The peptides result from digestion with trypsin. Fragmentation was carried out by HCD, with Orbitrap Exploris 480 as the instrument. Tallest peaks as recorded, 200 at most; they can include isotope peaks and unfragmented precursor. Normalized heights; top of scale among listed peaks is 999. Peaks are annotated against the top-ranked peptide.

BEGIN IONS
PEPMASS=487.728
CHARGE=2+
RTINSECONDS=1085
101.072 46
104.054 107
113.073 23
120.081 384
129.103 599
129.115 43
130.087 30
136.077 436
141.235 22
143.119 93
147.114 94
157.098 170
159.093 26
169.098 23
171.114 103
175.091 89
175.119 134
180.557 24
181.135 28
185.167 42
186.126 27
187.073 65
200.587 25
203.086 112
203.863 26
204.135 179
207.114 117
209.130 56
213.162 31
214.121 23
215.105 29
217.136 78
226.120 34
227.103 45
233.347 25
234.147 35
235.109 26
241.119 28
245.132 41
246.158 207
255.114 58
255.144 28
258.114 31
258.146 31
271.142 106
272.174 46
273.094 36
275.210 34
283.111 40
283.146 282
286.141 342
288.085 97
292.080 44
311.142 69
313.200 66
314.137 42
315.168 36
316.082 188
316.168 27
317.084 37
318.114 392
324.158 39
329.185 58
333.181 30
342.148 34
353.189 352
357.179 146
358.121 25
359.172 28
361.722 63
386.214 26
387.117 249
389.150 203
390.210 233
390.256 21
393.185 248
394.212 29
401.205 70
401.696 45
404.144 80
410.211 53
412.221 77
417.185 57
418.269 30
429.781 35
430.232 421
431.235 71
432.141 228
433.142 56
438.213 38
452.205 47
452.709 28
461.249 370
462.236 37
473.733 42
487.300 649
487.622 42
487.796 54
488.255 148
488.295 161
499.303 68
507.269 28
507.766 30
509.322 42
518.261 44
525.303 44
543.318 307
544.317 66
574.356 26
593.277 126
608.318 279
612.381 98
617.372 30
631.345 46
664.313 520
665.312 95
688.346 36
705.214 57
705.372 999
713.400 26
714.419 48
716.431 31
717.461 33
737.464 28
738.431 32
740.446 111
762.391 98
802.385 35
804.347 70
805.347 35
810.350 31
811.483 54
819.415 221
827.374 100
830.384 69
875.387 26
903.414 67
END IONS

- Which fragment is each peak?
  175.119 = y1 +R, 246.158 = y2 +A, 462.236 = y4 +TD, 593.277 = y5 +M, 664.313 = y6 +A, 827.374 = y7 +Y, 311.142 = b2 +FY, 810.350 = y7-NH3, 283.146 = a2, 104.054 = imm M, 120.081 = imm F, 129.115 = imm R, 136.077 = imm Y, 665.312 = y6 isotope

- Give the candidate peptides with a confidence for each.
  FYAMTDAR
Match confidence: 99%
Also possible: none close

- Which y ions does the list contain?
  y1, y2, y4, y5, y6 and y7.

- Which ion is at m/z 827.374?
  Ion: y7. m/z: 827.374. Corresponds to the last 7 residues (YAMTDAR), charge 1+.

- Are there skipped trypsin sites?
  There are none.

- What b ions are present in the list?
  b2.